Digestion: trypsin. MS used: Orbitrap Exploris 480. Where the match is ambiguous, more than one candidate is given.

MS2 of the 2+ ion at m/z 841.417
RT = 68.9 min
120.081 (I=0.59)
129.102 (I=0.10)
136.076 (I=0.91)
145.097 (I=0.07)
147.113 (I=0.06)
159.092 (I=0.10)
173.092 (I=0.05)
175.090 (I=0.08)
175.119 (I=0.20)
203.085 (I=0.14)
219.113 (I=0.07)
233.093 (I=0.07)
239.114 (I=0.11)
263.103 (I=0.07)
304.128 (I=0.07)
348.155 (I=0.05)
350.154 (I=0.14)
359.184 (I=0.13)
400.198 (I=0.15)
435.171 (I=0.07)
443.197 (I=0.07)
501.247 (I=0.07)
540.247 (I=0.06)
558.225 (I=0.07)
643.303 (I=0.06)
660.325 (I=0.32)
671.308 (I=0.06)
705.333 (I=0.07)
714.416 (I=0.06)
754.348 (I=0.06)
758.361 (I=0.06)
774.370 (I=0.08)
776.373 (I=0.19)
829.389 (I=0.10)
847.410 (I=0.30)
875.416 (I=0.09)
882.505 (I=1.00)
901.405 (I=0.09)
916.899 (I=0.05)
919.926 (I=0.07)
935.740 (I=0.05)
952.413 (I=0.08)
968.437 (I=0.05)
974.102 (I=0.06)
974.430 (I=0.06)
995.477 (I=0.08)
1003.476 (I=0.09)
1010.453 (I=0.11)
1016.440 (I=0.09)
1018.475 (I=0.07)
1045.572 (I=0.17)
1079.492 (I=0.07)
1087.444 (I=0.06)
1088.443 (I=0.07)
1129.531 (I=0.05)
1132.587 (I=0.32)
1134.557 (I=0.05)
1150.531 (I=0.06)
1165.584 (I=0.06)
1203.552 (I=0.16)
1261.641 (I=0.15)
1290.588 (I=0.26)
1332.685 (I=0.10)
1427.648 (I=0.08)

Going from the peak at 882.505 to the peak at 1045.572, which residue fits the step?
Taking the difference yields 163.067, in agreement with tyrosine (Y), residue mass 163.063.

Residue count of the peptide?
Length: 15 residues.

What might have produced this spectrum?
#1 MAFAESYPAPIETVR (confident, 99%)

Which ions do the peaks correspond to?
882.505 → y8
136.076 → imm Y
120.081 → imm F
175.119 → y1
1045.572 → y9
1261.641 → y11
350.154 → b3
203.085 → b2
1332.685 → y12
175.090 → a2
219.113 → internal AF
714.416 → y6
348.155 → internal FAE

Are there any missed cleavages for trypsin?
There are none.

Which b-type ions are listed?
b2 and b3.

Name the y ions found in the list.
y1, y6, y8, y9, y11 and y12.